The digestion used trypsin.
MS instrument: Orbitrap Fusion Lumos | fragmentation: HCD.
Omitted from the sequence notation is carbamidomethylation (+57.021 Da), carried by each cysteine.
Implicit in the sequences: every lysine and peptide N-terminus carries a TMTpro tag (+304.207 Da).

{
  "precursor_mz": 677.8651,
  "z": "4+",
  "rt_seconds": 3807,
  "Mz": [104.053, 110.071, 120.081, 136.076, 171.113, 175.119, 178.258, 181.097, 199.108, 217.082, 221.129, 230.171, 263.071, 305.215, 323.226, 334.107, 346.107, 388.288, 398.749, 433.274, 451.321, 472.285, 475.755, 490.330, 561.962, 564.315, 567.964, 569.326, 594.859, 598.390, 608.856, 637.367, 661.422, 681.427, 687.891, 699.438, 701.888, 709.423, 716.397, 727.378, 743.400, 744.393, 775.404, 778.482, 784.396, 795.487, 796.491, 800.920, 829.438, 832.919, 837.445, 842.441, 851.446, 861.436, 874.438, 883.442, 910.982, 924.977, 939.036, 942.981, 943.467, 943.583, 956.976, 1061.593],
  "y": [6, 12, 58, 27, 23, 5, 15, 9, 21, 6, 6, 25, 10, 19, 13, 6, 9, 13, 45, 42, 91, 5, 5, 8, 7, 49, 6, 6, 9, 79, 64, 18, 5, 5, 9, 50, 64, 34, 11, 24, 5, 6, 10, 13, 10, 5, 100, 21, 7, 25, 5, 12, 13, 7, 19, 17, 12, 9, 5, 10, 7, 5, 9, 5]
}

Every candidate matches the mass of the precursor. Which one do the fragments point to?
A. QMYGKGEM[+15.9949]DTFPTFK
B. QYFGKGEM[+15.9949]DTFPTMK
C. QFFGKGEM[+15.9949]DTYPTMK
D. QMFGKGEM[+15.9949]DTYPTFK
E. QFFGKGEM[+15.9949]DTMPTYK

Option A.

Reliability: 0.99
Fragment matches:
m/z 104.053: immonium M
m/z 120.081: immonium F
m/z 136.076: immonium Y
m/z 171.113: PT-CO internal
m/z 181.097: PT-H2O internal
m/z 199.108: PT internal
m/z 217.082: DT internal
m/z 263.071: M[+15.9949]D internal
m/z 305.215: whole tag
m/z 334.107: GEM[+15.9949] internal
m/z 398.749: y4++
m/z 433.274: b1
m/z 451.321: y1
m/z 472.285: y5++
m/z 490.330: GK internal
m/z 564.315: b2
m/z 598.390: y2
m/z 608.856: b5++
m/z 637.367: b6++
m/z 681.427: y3-H2O
m/z 699.438: y3
m/z 701.888: b7++
m/z 727.378: b3
m/z 775.404: b8++
m/z 778.482: y4-H2O
m/z 784.396: b4
m/z 796.491: y4
m/z 832.919: b9++
m/z 874.438: b10-H2O++
m/z 883.442: b10++
m/z 956.976: b11++